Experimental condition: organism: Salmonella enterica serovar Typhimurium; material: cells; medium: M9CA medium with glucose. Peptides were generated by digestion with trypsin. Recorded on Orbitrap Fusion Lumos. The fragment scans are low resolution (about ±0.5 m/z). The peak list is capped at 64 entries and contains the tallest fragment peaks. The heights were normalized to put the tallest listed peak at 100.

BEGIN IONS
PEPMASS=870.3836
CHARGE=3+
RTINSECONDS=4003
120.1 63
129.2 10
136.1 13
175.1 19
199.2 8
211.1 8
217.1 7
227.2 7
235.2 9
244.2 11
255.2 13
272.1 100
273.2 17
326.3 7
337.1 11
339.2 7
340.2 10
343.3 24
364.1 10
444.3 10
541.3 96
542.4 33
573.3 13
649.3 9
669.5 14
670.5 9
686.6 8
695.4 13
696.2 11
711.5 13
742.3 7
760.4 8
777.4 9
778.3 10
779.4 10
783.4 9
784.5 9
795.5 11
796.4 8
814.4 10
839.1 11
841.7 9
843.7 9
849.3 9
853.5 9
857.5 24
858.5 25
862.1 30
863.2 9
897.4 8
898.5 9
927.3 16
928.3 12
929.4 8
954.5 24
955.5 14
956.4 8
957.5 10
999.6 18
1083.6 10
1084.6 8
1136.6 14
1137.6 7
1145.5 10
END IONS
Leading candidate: [Gln->pyro-Glu]-QPQDKDTMFAFSM[Oxidation]EGNNQPTAPR
ID confidence: confident
Chemical formula: C110H165N31O39S2
Monoisotopic mass: 2608.1322 Da
Bond coverage: 14 of 22
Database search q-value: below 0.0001
Peak identities:
Imm-F 120.1
y1+ 175.1
y2-NH3+ 255.2
y2+ 272.1
b3+ 337.1
y3+ 343.3
y4+ 444.3
y5+ 541.3
y5+ 13C 542.4
b10++ 573.3
y6+ 669.5
b6+ 695.4
b7-H2O+ 778.3
y7+ 783.4
y8+ 897.4
y16-H2O++ 898.5
b8+ 927.3
y9+ 954.5
y9+ 13C 955.5
y10+ 1083.6
y10+ 13C 1084.6
b10+ 1145.5